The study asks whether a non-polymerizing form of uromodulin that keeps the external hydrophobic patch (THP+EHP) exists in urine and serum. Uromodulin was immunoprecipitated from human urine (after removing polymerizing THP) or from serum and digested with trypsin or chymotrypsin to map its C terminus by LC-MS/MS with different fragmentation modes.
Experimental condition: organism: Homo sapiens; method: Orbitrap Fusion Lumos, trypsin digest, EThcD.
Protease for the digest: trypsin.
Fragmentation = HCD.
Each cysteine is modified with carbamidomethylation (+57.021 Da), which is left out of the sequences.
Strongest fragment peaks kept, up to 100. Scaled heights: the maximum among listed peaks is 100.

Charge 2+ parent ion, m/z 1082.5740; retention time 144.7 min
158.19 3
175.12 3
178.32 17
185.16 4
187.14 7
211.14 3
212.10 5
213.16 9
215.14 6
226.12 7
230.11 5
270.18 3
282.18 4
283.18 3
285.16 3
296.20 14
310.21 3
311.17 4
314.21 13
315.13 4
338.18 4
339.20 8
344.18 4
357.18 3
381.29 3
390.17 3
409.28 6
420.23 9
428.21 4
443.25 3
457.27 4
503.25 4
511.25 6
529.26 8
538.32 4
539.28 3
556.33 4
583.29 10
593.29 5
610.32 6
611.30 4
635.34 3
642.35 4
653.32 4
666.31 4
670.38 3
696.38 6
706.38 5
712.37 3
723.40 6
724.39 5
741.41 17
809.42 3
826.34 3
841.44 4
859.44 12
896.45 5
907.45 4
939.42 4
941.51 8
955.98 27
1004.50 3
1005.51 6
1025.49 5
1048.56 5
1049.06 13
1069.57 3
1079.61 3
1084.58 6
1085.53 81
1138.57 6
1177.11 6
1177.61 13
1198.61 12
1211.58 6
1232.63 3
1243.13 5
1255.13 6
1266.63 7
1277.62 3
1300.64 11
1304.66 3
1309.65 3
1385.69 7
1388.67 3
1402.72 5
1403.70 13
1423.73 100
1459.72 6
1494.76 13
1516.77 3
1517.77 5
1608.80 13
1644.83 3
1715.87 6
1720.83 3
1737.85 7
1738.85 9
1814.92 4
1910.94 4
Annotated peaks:
ion	m/z
y3	420.23
y4	583.29
y5	696.38
y6	859.44
y8	1085.53
y9	1198.61
y11	1423.73
y11 2+	712.37
y12	1494.76
y13	1608.80
y14	1737.85
b2	213.16
b3	314.21
b5	556.33
b6	670.38
b7	741.41
b10	1079.61
y10-NH3	1309.65
y14-NH3	1720.83
b3-H2O	296.20
b4-H2O	409.28
b5-H2O	538.32
b7-H2O	723.40
b7-NH3	724.39
a2	185.16
internal-LT-CO	187.14
internal-IP	211.14
internal-LT	215.14
internal-PQ	226.12
internal-ENA	315.13
internal-PQI	339.20
internal-TIE	344.18
internal-IEN	357.18
internal-PEY	390.17
internal-IENA	428.21
internal-LTIE	457.27
internal-IPEY	503.25
internal-PEYLY	666.31
internal-PEYLYC	826.34
y14 isotope	1738.85
Candidates:
1) VLTIENAPQIPEYLYCLK - 0.75
2) VLTLENAPQIPEYLYCLK - 0.25
Measured neutral mass: 2163.133 Da